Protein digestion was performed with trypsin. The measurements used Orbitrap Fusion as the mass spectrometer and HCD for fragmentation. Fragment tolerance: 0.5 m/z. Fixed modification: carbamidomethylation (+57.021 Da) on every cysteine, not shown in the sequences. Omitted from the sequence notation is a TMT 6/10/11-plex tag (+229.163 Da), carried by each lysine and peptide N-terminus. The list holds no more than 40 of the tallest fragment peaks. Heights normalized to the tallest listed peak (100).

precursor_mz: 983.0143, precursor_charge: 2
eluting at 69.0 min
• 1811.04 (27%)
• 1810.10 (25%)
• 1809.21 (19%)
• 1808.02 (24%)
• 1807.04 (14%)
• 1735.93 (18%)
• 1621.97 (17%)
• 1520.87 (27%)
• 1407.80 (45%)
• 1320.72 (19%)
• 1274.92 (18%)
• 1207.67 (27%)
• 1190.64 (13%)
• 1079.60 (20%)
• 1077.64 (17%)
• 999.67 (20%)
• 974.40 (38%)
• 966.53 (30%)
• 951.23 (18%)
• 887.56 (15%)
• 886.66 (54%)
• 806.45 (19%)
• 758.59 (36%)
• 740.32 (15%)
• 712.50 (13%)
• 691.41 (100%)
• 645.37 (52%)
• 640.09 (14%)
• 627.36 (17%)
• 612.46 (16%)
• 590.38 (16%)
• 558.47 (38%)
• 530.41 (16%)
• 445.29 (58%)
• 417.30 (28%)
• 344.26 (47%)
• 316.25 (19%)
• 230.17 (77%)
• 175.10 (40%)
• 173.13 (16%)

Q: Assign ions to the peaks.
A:
y1 +R 175.10
y5 590.38
y6 +T 691.41
y7 +D 806.45
y8 +C 966.53
y9 +L 1079.60
y10 +Q 1207.67
y11 +I 1320.72
y12 +S 1407.80
y13 +L 1520.87
y14 +T 1621.97
b1 +N 344.26
b2 +T 445.29
b3 +L 558.47
b4 +S 645.37
b5 +I 758.59
b6 +Q 886.66
b7 +L 999.67
b9 +CD 1274.92
y10-17 1190.64
b4-18 627.36
a1 316.25
a2 417.30
a3 530.41
parent-18(2+) 974.40
b6 isotope 887.56

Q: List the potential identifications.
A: NTLSIQLCDTSQSLR [99%]

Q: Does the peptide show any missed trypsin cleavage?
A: No, none.

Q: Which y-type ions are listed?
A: y1, y5, y6, y7, y8, y9, y10, y11, y12, y13 and y14.

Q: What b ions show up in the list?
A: b1, b2, b3, b4, b5, b6, b7 and b9.